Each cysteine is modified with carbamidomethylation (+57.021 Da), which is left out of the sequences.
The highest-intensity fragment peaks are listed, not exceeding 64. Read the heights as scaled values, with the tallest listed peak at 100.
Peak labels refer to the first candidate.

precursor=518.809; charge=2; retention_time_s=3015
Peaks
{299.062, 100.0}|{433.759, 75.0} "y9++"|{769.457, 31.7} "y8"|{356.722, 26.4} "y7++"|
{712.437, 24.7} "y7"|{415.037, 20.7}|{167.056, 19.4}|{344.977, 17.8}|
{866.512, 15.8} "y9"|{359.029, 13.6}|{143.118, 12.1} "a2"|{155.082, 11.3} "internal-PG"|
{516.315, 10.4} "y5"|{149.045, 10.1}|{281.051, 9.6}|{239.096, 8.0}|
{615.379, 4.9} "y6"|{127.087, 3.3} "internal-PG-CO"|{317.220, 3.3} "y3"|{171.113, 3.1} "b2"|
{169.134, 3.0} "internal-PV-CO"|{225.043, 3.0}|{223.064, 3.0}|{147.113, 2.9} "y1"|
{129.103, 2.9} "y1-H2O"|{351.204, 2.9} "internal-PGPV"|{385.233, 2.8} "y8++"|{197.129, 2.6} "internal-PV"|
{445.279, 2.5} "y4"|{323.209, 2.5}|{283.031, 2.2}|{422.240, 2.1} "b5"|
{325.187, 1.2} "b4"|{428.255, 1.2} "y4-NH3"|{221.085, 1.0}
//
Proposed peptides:
- GLPGPVAQGLK | 0.90
Chemical formula: C47H81N13O13
Bonds covered: 8 of 10
Protein's organism: Homo sapiens
Order taken from the database: G1-L2, G9-L10

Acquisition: organism=Homo sapiens. The fragmentation method was HCD.